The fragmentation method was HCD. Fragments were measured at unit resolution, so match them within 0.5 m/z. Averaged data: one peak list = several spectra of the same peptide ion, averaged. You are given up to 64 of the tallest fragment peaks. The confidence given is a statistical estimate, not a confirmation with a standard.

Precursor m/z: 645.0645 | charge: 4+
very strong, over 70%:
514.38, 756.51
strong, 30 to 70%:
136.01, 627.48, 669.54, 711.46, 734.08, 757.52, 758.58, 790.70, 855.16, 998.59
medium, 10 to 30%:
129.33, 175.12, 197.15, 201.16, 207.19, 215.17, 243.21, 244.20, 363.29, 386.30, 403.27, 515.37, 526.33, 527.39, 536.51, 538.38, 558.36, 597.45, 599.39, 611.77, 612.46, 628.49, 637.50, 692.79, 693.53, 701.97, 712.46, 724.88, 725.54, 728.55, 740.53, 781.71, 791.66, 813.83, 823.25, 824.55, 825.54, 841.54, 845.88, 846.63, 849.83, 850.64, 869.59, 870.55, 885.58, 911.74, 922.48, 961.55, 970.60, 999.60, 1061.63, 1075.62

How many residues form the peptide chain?
It contains 23 residues.

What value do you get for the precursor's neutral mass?
Subtract 1.00728 from the m/z and multiply the result by 4: 2576.229 Da.

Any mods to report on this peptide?
Yes, oxidation on M13.

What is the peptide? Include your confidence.
1) RSAAQLELEIEDM(ox)GGHLNAYTSR - 99%

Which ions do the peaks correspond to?
immonium Y at 136.01, y1 at 175.12, y3 at 363.29, b4 at 386.30, b5 at 514.38, b5 M+1 at 515.37, y4 at 526.33, y10++ at 538.38, y5 at 597.45, b6 at 627.48, b6 M+1 at 628.49, y12++ at 669.54, y6 at 711.46, y6 M+1 at 712.46, a7 at 728.55, y13++ at 734.08, b7 at 756.51, b7 M+1 at 757.52, y14++ at 790.70, y7 at 824.55, y7 M+1 at 825.54, a8 at 841.54, y15++ at 855.16, b8 at 869.59, b8 M+1 at 870.55, y16++ at 911.74, y8 at 961.55, a9 at 970.60, b9 at 998.59, b9 M+1 at 999.60, y10 at 1075.62

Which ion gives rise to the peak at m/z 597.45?
At m/z 597.45 the ion is y5, which denotes the last 5 residues (AYTSR), charge 1+.